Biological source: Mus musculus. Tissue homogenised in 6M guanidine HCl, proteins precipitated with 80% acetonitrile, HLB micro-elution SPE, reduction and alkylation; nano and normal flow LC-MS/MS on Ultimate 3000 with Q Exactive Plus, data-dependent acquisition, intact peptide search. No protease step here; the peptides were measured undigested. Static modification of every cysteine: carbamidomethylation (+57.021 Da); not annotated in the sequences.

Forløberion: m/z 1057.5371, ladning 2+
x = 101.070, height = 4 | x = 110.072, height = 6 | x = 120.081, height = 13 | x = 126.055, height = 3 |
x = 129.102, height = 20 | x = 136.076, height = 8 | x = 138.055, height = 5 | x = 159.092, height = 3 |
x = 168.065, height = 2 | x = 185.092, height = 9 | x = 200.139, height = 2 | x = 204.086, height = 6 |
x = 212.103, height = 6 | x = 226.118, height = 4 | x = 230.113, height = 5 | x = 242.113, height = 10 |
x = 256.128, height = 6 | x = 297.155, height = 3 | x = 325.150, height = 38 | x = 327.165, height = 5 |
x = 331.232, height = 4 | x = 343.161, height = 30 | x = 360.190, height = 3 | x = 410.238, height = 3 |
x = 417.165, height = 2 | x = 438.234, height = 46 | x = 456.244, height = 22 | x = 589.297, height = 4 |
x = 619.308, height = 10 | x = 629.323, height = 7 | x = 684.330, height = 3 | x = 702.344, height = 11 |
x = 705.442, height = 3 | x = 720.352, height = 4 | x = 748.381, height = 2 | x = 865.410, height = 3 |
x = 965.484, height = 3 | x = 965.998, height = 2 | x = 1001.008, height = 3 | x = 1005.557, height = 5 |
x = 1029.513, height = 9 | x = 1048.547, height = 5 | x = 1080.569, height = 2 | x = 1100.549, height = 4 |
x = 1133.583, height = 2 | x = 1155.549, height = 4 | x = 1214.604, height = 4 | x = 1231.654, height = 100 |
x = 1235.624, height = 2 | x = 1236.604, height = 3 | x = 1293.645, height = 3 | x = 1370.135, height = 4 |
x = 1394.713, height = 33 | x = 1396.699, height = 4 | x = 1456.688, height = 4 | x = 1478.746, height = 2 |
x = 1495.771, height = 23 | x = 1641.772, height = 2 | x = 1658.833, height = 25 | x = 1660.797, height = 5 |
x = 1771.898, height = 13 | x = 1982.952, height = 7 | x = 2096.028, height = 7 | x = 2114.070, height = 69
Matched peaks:
331.232 y3
705.442 y6
1005.557 y8
1231.654 y10
1394.713 y11
1495.771 y12
748.381 y12 2+
1658.833 y13
1771.898 y14
965.484 y16 2+
1001.008 y17 2+
185.092 b2
242.113 b3
343.161 b4
456.244 b5
619.308 b6
720.352 b7
1982.952 b17
1478.746 y12-NH3
325.150 b4-H2O
438.234 b5-H2O
702.344 b7-H2O
865.410 b8-H2O
1048.547 p-H2O 2+
2114.070 p
200.139 KA internal
212.103 AGT-H2O internal
230.113 AGT internal
120.081 immonium F
136.076 immonium Y
159.092 immonium W
Candidates:
#1 (ac)-AAGTLYTYPENWRAFKAL | confident
Calculated mass: 2113.0633 Da; Cleavages seen: 12 of 17; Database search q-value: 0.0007; From protein: Elongation factor 1-gamma (Eef1g, Q9D8N0); Location: 2-19; Protein's organism: Mus musculus